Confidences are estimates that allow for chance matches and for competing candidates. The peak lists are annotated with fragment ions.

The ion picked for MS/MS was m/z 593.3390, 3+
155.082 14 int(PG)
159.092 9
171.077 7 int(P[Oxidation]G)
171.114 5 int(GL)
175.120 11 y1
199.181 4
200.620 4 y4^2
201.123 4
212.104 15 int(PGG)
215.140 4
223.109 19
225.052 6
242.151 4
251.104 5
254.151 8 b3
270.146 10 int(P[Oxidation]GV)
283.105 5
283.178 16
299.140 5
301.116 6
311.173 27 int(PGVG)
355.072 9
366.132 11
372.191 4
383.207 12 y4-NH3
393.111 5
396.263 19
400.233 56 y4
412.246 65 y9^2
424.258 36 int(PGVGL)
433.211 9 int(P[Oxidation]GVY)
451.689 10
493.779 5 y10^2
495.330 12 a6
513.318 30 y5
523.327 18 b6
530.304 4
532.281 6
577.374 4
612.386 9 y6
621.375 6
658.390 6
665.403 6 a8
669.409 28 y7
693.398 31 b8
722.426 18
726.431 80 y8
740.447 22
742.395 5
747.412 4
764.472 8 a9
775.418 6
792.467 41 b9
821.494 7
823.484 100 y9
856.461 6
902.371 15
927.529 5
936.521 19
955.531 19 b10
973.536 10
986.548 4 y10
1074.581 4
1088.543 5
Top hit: VPGVGLP[Oxidation]GVYPGGVLPGAR (confidence 0.70)

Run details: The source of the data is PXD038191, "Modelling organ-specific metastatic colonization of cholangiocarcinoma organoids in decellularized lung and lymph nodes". Species of origin: Homo sapiens. The sample: material: decellularized lung tissue. Digestion of the proteins employed trypsin. MS instrument: Orbitrap Fusion Lumos | fragmentation: HCD.